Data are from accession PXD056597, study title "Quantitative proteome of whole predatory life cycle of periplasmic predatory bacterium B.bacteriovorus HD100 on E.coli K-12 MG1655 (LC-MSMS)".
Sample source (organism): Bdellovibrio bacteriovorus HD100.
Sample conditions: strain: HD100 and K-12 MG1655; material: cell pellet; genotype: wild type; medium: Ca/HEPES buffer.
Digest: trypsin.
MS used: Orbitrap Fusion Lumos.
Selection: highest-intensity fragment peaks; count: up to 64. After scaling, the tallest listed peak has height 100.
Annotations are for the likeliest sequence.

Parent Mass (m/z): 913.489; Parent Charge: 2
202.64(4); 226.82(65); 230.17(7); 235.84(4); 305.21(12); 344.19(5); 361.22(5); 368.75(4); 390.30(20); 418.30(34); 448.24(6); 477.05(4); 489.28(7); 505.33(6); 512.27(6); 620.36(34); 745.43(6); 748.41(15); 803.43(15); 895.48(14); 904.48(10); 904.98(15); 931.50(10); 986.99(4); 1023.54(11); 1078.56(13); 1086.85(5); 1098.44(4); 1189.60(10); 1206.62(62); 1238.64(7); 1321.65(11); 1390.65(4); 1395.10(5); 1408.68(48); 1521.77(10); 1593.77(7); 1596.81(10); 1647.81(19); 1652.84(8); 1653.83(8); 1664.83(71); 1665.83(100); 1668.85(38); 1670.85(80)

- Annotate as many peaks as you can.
  * 305.21 = cleaved tag
* 344.19 = y3-NH3
* 361.22 = y3
* 390.30 = a1
* 418.30 = b1
* 489.28 = y4
* 505.33 = b2
* 620.36 = b3
* 748.41 = b4
* 803.43 = y7
* 895.48 = b5
* 904.48 = precursor-H2O^2+
* 904.98 = precursor-NH3^2+
* 931.50 = y8
* 1023.54 = b6
* 1078.56 = y9
* 1189.60 = y10-NH3
* 1206.62 = y10
* 1321.65 = y11
* 1390.65 = y12-H2O
* 1408.68 = y12

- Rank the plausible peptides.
  * [TMTpro]-ISDQFQSQVQSVR	99%